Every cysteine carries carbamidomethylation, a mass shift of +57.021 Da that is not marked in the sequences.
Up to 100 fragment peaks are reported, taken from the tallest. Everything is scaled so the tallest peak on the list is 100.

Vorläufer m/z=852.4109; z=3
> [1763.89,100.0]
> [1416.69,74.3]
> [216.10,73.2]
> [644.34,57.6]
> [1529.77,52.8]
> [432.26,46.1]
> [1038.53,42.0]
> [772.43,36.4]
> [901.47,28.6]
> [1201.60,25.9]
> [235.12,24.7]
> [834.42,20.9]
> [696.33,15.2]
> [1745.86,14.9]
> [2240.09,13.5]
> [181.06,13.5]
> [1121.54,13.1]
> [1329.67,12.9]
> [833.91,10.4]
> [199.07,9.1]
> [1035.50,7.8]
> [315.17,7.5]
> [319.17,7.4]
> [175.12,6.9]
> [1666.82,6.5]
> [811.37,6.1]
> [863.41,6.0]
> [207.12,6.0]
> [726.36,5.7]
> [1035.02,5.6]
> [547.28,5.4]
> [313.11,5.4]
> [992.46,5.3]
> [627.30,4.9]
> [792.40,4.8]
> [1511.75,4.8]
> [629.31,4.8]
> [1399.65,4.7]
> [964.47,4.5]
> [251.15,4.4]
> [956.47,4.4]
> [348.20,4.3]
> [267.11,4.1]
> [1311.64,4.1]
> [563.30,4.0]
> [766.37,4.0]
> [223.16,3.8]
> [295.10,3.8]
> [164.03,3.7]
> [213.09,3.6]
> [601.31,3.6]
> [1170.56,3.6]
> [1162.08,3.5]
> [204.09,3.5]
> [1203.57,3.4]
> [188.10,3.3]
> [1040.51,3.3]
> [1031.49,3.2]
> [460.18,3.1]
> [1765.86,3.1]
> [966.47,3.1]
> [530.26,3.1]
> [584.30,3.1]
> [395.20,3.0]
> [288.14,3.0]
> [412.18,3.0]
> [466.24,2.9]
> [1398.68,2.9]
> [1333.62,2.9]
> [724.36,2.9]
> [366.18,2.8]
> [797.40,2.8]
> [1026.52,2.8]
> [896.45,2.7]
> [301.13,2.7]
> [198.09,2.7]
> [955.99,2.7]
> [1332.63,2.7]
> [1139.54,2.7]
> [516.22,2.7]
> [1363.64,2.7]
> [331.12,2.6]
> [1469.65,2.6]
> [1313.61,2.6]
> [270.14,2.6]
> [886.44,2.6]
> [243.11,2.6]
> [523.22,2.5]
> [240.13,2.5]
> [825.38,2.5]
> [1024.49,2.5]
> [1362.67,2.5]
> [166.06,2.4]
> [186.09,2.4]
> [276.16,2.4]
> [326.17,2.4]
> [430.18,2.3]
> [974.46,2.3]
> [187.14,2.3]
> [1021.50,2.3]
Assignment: SQVGDGTFPHLSQYHEKPDISGR
Est. probability: 99%
PTMs: none | Chemical formula: C111H167N33O37 | Theoretical neutral mass: 2554.2201 Da | Bonds covered: 18 of 22 | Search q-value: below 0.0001 | Observed mass: 2554.211 Da | Order not fixed by the main ion series: S1-Q2, G4-D5, G6-T7, S21-G22
Marked peaks: y1 = 175.12 | a2 = 188.10 | b2-H2O = 198.09 | b2-NH3 = 199.07 | int. PH-CO = 207.12 | int. PD = 213.09 | b2 = 216.10 | int. HL-CO = 223.16 | int. PH = 235.12 | int. HL = 251.15 | int. HE = 267.11 | int. YH = 301.13 | b3 = 315.17 | y3 = 319.17 | int. PDI = 326.17 | int. GDGT = 331.12 | int. PHL = 348.20 | int. HEK = 395.20 | int. YHE = 430.18 | y4 = 432.26 | int. HLSQ = 466.24 | int. SQYH = 516.22 | y5-NH3 = 530.26 | y5 = 547.28 | int. PHLSQ = 563.30 | y10²⁺ = 601.31 | y6 = 644.34 | int. PHLSQY = 726.36 | y7 = 772.43 | y14²⁺ = 833.91 | y8 = 901.47 | y16²⁺ = 955.99 | y9-NH3 = 1021.50 | y18-NH3²⁺ = 1026.52 | y18²⁺ = 1035.02 | y9 = 1038.53 | b11-H2O = 1121.54 | b11 = 1139.54 | y21²⁺ = 1170.56 | y10 = 1201.60 | y11-H2O = 1311.64 | y11 = 1329.67 | y12-H2O = 1398.68 | y12-NH3 = 1399.65 | y12 = 1416.69 | y13-H2O = 1511.75 | y13 = 1529.77 | y14 = 1666.82 | y15-H2O = 1745.86 | y15 = 1763.89

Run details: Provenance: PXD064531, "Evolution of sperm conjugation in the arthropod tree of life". Conditions of this sample: organism: Cuerna striata; material: spermatostyles (pooled from several males); extract: SDS-PAGE gel slice, in-gel tryptic digest; fraction: gel slice 4. The proteins had been digested by trypsin. The instrument was Orbitrap Fusion Lumos.